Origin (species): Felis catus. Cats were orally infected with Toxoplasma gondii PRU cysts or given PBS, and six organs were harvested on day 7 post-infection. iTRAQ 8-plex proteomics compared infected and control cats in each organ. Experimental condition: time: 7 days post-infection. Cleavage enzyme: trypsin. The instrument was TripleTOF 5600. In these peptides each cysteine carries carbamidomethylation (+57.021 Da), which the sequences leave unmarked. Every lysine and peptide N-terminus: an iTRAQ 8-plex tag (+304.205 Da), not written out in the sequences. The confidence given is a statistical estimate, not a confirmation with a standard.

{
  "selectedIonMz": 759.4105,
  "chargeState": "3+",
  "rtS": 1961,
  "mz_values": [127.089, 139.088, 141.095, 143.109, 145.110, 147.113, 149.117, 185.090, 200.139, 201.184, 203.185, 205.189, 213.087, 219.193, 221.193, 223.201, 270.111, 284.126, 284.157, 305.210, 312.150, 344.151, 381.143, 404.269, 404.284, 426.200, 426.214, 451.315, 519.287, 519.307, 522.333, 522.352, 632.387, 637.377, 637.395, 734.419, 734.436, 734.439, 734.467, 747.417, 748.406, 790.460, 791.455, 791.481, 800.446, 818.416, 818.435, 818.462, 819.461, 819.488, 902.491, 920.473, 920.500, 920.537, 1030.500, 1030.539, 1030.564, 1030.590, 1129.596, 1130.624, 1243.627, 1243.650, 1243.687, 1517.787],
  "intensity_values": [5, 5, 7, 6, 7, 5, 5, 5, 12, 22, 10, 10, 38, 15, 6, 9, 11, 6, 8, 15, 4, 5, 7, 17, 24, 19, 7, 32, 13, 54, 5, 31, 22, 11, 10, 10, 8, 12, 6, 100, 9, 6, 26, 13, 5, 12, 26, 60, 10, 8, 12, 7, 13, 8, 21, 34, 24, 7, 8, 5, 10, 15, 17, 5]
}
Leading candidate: VDIDAPDVNIEGPDAK
P(correct): 99%
Runners-up: none found
Modified residues: only the fixed ones; Molecular formula: C85[13C]14H162N24[15N]2O34; Monoisotopic mass: 2275.2157 Da; Protein: AHNAK nucleoprotein (AHNAK, A0ABI8ARF9); Residues: 3548-3563; Species: Felis catus; Stretches of unproven order: P6-D7
Explained peaks: 747.417 is b4 | 818.462 is b5 | 519.307 is b2 | 213.087 is internal PD | 1030.539 is b7 | 451.315 is y1 | 522.352 is y2 | 791.455 is y5 | 404.284 is b1 | 632.387 is b3 | 426.200 is internal PDVN | 1243.650 is b9 | 305.210 is whole tag | 920.500 is y6 | 902.491 is y6-H2O | 637.377 is y3 | 819.461 is b5 13C | 1129.596 is b8 | 734.436 is y4 | 790.460 is a5 | 284.126 is internal DAP | 800.446 is b5-H2O | 185.090 is internal PD-CO